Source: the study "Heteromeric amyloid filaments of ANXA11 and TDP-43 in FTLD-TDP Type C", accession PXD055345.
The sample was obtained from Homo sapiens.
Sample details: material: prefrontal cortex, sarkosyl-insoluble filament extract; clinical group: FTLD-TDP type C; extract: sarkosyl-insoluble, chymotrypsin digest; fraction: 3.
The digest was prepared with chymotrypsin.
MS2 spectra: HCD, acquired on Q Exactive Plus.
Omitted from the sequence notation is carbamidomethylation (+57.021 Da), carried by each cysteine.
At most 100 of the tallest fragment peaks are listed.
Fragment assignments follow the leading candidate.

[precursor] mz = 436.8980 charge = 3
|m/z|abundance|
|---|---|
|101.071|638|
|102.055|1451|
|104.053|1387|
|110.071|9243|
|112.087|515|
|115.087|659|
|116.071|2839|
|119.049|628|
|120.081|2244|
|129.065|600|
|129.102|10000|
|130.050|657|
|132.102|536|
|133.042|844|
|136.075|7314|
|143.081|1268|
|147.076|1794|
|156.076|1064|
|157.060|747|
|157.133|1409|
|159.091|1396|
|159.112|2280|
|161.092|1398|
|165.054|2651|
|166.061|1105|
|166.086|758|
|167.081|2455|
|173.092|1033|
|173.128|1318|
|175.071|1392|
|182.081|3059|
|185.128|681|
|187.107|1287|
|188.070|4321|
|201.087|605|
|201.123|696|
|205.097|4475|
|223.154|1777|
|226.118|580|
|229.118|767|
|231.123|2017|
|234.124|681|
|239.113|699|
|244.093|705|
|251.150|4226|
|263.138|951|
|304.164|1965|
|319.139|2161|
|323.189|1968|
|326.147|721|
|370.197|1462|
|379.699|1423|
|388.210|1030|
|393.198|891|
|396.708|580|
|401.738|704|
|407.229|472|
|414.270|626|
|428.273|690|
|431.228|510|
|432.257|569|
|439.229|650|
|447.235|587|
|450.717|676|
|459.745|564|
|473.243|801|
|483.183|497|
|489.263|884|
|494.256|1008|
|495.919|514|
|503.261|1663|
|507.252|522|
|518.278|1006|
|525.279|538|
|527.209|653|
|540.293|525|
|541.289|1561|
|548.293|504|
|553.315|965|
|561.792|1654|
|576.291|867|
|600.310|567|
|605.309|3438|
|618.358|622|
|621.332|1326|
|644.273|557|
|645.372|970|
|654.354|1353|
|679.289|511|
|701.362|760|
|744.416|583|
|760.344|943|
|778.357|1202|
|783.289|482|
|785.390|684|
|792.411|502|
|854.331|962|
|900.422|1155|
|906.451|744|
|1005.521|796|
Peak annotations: {"y1": 205.097, "y11(2+)": 605.309, "a2": 159.112, "y2": 304.164, "b10(2+)": 503.261, "y10(2+)": 561.792, "immonium W": 159.091, "b2": 187.107, "b8": 778.357, "b10-H2O(2+)": 494.256, "y9(2+)": 518.278, "b8-H2O": 760.344, "b10": 1005.521, "y5": 618.358, "y3": 432.257}
Suggested sequence: VSSSSDKSVKVW
Probability correct: 0.99
Mods: none
Chemical formula: C57H93N15O20
Theoretical neutral mass: 1307.6721 Da
Backbone bonds with an ion: 8 of 11
Protein: Superkiller complex protein 8 (SKIC8, Q9GZS3)
Residues: 248-259
Precursor neutral mass: 1307.672 Da
Order taken from the database: S4-K7
Probable second peptide in the scan: STHLHLAEDCMKHY, charge 4, m/z 436.20; its peaks: y1 182.081, y2 319.139, b3 326.147, b4 439.229, y3 447.235, b5 576.291